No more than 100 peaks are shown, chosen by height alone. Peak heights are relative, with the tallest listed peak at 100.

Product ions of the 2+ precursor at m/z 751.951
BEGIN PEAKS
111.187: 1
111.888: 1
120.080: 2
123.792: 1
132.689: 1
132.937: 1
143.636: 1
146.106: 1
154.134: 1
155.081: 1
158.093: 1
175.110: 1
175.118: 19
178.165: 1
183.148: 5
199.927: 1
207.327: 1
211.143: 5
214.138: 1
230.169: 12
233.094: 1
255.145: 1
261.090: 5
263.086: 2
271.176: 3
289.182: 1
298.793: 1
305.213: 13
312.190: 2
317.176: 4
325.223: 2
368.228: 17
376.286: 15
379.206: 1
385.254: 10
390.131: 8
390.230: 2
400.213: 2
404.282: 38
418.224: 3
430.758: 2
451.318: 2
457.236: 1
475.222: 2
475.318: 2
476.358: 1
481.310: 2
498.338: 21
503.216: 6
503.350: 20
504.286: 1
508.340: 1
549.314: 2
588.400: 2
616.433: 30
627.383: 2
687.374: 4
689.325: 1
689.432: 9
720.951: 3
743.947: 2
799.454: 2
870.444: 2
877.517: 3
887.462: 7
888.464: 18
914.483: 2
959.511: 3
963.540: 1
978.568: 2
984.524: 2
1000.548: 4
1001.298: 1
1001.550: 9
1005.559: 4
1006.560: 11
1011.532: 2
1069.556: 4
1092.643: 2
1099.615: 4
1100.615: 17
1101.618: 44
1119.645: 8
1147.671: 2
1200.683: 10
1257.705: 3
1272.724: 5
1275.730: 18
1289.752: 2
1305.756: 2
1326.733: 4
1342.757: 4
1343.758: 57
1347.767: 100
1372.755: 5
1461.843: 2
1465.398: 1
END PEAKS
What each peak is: y1 +R 175.118 | y3 +PI 385.254 | y4 +L 498.338 | y5 +E 627.383 | y7 +P[Oxidation]M[Oxidation] 887.462 | y8 +L 1000.548 | y9 +V 1099.615 | b1 +[TMTpro]-V 404.282 | b2 +V 503.350 | b3 +L 616.433 | b6 +P[Oxidation]M[Oxidation]E 1005.559 | y1-NH3 158.093 | y2-NH3 271.176 | y3-NH3 368.228 | y4-NH3 481.310 | y7-NH3 870.444 | a1 376.286 | internal P[Oxidation]M[Oxidation]E 390.131 | internal LP[Oxidation]M[Oxidation]E 503.216 | cleaved tag 305.213
Rank 1: [TMTpro]-VVLP[Oxidation]M[Oxidation]ELPIR, 0.90
Theoretical neutral mass: 1501.8863 Da; Bond coverage: 7 of 9; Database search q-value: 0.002; Residues whose order the peaks leave open: P4-M5, P8-I9

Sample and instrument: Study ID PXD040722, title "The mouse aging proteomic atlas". Sample species: Mus musculus. Recorded for this sample: strain: C57BL/6J; genotype: wild type; mixed in run: ages 6, 15, 24 and 30 months. Digested with trypsin. Run on Orbitrap Fusion Lumos.